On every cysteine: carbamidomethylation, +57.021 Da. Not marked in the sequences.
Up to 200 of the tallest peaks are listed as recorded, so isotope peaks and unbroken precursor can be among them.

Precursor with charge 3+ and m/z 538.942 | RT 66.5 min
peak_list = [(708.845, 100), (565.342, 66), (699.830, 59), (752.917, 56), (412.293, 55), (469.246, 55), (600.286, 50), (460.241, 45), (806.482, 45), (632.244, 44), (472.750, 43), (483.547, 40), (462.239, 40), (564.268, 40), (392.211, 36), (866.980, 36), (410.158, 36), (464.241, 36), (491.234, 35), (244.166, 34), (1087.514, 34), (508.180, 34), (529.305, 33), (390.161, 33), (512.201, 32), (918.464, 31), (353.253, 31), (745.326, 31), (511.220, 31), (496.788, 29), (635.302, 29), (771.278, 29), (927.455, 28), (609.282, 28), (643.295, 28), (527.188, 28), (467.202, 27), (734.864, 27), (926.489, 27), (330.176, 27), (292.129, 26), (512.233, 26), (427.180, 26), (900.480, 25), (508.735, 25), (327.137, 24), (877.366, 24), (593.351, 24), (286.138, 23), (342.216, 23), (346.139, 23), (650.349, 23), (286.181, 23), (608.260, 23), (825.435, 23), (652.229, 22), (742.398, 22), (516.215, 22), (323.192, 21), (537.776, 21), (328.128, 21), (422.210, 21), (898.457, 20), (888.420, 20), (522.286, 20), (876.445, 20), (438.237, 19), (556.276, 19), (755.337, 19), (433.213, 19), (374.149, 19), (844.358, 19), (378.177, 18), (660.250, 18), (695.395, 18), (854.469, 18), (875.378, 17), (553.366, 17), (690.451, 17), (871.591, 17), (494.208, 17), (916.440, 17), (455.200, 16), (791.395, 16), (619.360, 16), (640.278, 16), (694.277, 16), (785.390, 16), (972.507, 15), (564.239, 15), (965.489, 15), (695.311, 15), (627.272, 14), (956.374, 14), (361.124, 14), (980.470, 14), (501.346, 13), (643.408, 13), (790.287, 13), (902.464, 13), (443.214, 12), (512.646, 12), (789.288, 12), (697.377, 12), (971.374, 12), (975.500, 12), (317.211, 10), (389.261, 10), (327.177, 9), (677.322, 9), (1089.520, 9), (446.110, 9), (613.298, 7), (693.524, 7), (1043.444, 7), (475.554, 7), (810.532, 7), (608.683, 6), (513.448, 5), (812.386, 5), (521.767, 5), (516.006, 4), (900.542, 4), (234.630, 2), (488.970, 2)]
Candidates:
1) VVSLEDFMEHLAPK [strong]
PTMs: none
Formula: C73H115N17O22S
Theoretical neutral mass: 1613.8123 Da
Matched intensity: 15%
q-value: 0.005
Measured neutral mass: 1613.804 Da
Ion assignments: 244.166 [y2], 286.181 [b3], 565.342 [y5], 600.286 [y10-NH3++], 677.322 [b12-H2O++], 699.830 [y12-H2O++], 708.845 [y12++], 734.864 [b13++], 825.435 [y7], 972.507 [y8], 1087.514 [y9]

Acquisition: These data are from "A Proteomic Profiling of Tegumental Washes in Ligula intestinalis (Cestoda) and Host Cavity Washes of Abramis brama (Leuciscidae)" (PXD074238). Experimental condition: extract: PBS wash with protease inhibitors. Protein cleavage by trypsin. For these measurements the instrument was timsTOF Pro.